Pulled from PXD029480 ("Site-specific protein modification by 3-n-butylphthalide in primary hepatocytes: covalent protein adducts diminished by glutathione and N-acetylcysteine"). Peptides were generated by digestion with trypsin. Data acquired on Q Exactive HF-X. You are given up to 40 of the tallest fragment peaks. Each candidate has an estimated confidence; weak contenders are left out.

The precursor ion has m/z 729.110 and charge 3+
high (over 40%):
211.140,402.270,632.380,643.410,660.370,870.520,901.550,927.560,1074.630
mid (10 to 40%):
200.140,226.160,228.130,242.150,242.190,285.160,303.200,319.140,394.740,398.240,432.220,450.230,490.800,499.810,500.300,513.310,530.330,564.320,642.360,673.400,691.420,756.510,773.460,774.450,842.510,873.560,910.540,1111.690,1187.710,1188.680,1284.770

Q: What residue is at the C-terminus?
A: It is lysine (K).

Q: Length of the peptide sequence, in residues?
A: Peptide length = 21 residues.

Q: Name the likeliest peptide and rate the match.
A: {"KLPPGPTPLPIFGNILQVGVK": "99%"}

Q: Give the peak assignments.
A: 303.200 -> y3; 402.270 -> y4; 530.330 -> y5; 643.410 -> y6; 756.510 -> y7; 927.560 -> y9; 1074.630 -> y10; 1187.710 -> y11; 1284.770 -> y12; 242.190 -> b2; 691.420 -> b7; 394.740 -> b8++; 901.550 -> b9; 499.810 -> b10++; 1111.690 -> b11; 513.310 -> y5-NH3; 910.540 -> y9-NH3; 673.400 -> b7-H2O; 490.800 -> b10-H2O++; 873.560 -> a9; 242.150 -> LQ internal; 319.140 -> FGN internal; 398.240 -> GNIL internal; 642.360 -> PIFGNI internal